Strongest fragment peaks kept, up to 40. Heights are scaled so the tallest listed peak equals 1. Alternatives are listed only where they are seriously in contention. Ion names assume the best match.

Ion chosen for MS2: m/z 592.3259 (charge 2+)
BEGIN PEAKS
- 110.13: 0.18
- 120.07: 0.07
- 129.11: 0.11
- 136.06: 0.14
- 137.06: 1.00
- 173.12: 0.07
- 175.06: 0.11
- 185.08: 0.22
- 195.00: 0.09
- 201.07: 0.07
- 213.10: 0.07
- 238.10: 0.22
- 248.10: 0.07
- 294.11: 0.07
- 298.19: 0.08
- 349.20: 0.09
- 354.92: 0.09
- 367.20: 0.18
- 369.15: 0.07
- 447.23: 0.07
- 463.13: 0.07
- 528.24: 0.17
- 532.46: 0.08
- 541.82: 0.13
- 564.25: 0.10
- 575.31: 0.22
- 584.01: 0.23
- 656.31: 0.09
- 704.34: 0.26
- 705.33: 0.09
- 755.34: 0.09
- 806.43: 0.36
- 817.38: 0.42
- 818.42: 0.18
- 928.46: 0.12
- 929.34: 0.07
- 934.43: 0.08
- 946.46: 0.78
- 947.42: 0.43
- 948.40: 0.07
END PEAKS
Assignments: 185.08 is y(1); 447.23 is y(3); 575.31 is y(4); 704.34 is y(5); 817.38 is y(6); 946.46 is y(7); 541.82 is y(8)^2; 238.10 is b(2); 367.20 is b(3); 369.15 is b(6)^2; 928.46 is y(7)-H2O; 349.20 is b(3)-H2O; 463.13 is b(4)-NH3; 136.06 is Imm-Y; 705.33 is y(5) isotope; 947.42 is y(7) isotope
Sequence: TK[Label:13C(6)15N(2)]EIEQVYR[Label:13C(6)15N(4)], 0.99
PTMs: a heavy SILAC label on K2 and a heavy SILAC label on R9
Calculated monoisotopic mass: 1182.6364 Da
Error: +0.8 ppm
Share of listed intensity explained: 49%
Protein: Periphilin-1 (PPHLN1, Q8NEY8)
Location: 298-306
Neutral mass: 1182.637 Da
Order not shown by the fragments: V7-Y8

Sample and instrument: Source species: Homo sapiens. The spectra were recorded on Orbitrap Fusion. MS2 resolution: low (0.5 m/z tolerance).